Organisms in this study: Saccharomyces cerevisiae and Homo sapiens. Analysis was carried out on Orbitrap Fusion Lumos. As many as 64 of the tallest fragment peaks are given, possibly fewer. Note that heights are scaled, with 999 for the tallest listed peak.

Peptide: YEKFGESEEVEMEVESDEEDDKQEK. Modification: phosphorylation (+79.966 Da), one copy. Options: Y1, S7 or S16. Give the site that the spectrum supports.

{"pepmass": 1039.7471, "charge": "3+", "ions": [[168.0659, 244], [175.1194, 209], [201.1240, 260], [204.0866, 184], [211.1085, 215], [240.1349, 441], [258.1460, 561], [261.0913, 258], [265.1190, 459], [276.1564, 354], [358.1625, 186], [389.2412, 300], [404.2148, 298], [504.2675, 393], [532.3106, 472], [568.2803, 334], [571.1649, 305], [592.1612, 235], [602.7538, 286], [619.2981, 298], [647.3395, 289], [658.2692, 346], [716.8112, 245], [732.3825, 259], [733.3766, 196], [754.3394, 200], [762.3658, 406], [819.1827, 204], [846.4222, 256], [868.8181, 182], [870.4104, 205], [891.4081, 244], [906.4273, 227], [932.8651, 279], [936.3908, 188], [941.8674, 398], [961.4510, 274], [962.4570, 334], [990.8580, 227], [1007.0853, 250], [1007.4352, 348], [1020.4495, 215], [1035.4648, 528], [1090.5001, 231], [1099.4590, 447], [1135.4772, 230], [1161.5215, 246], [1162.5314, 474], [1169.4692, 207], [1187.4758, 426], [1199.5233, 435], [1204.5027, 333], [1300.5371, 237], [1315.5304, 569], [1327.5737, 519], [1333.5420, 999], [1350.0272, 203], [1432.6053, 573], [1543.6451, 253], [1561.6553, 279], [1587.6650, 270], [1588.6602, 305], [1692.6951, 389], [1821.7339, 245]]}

Supporting ion data: b9 at 1099.4590, b11 at 1327.5737 and b13 at 1587.6650. Fit: S16, not S7. Placement on S16 fits b4 at 568.2803, b9 at 1099.4590 and b11 at 1327.5737; placement on Y1 does not. S16 carries the modification: YEKFGESEEVEMEVES(ph)DEEDDKQEK.

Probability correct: 99%
Labelled peaks: {"276.1564": "y2 +EK", "404.2148": "y3 +Q", "532.3106": "y4 +K", "647.3395": "y5 +D", "762.3658": "y6 +D", "891.4081": "y7 +E", "1020.4495": "y8 +E", "1135.4772": "y9 +D", "211.1085": "b3++ +YEK", "568.2803": "b4 +F", "754.3394": "b6 +GE", "1099.4590": "b9 +SEE", "1327.5737": "b11 +VE", "1587.6650": "b13 +ME", "258.1460": "y2-H2O", "1204.5027": "y10-H3PO4", "602.7538": "y10-H3PO4++", "1333.5420": "y11-H3PO4", "1432.6053": "y12-H3PO4", "716.8112": "y12-H3PO4++", "1561.6553": "y13-H3PO4", "1692.6951": "y14-H3PO4", "1821.7339": "y15-H3PO4", "265.1190": "a2", "1007.0853": "p-H3PO4+++", "261.0913": "int(EM)", "358.1625": "int(EEV)", "1007.4352": "p-H3PO4+++ 13C", "1588.6602": "b13 13C"}